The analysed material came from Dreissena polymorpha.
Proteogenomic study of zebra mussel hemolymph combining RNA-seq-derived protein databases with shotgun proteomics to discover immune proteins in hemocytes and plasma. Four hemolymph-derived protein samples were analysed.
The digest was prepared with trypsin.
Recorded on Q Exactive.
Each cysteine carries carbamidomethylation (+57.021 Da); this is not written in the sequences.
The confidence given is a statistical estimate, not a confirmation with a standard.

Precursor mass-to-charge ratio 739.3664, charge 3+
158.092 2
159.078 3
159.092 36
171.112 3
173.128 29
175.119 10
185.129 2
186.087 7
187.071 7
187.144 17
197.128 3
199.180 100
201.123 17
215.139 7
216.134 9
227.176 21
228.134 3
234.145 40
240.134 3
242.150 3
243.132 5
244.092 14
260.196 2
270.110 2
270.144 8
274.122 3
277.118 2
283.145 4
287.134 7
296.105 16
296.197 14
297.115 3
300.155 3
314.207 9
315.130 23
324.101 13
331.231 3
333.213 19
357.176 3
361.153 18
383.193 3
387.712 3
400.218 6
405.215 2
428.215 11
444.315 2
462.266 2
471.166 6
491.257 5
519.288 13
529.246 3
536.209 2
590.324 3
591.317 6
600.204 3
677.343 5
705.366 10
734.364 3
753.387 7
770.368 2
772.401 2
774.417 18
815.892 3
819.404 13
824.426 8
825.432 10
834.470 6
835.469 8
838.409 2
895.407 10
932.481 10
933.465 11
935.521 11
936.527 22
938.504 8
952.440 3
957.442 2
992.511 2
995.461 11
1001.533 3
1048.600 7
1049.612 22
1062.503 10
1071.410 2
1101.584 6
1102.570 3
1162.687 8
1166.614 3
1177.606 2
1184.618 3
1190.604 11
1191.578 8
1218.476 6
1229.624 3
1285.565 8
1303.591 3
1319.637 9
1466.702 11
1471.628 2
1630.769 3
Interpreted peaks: [(234.145, "y2"), (333.213, "y3"), (519.288, "y4"), (705.366, "y5"), (819.404, "y6"), (933.465, "y7"), (1062.503, "y8"), (1190.604, "y9"), (1319.637, "y10"), (1466.702, "y11"), (895.407, "y13^2"), (995.461, "y15^2"), (227.176, "b2"), (314.207, "b3"), (216.134, "y2-18"), (296.197, "b3-18"), (199.180, "a2"), (173.128, "internal-IS-28"), (201.123, "internal-IS"), (244.092, "internal-EN"), (274.122, "internal-IC"), (277.118, "internal-FE"), (296.105, "internal-CY-28"), (324.101, "internal-CY"), (361.153, "internal-SIC"), (405.215, "internal-FEK"), (471.166, "internal-CYF"), (159.092, "imm. W")]
Call: LISICYFEKENNWWVSK
Match confidence: 99%
Calculated monoisotopic mass: 2215.0772 Da
Mass error: +0.1 ppm
Matched intensity: 54%
Backbone bonds with an ion: 13 of 16
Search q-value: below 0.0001
Observed mass: 2215.077 Da
Order taken from the database: C5-Y6, S16-K17